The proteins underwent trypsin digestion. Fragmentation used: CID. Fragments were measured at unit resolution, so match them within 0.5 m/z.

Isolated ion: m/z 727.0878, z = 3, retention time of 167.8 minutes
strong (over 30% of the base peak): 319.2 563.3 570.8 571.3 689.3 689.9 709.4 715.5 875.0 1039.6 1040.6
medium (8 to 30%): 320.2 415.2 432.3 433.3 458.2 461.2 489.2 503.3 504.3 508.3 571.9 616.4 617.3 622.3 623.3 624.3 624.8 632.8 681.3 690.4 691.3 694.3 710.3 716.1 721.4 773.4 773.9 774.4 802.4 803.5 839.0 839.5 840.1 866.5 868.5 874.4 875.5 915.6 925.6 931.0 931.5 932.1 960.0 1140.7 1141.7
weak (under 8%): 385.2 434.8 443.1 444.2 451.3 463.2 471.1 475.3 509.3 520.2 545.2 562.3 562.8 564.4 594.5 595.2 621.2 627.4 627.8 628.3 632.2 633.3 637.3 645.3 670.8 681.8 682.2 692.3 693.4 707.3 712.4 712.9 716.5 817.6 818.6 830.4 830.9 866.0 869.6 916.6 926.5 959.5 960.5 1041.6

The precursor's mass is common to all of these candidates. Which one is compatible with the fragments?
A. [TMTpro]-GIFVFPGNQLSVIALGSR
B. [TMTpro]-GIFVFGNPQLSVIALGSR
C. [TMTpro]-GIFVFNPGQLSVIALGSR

B, [TMTpro]-GIFVFGNPQLSVIALGSR. Matched b and y ions per candidate: 12 for A, 17 for B and 12 for C.

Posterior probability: 99%
Annotated peaks: 319.2 [y(3)]; 415.2 [y(4)-NH3]; 432.3 [y(4)]; 433.3 [y(4) iso1]; 475.3 [b(2)]; 503.3 [y(5)]; 504.3 [y(5) iso1]; 570.8 [y(11)(2+)]; 616.4 [y(6)]; 622.3 [b(3)]; 623.3 [b(3) iso1]; 632.8 [b(9)(2+)]; 689.3 [b(10)(2+)]; 715.5 [y(7)]; 802.4 [y(8)]; 803.5 [y(8) iso1]; 839.0 [b(13)(2+)]; 868.5 [b(5)]; 869.6 [b(5) iso1]; 875.0 [b(14)(2+)]; 915.6 [y(9)]; 916.6 [y(9) iso1]; 925.6 [b(6)]; 926.5 [b(6) iso1]; 931.5 [b(15)(2+)]; 960.0 [b(16)(2+)]; 1039.6 [b(7)]; 1140.7 [y(11)]; 1141.7 [y(11) iso1]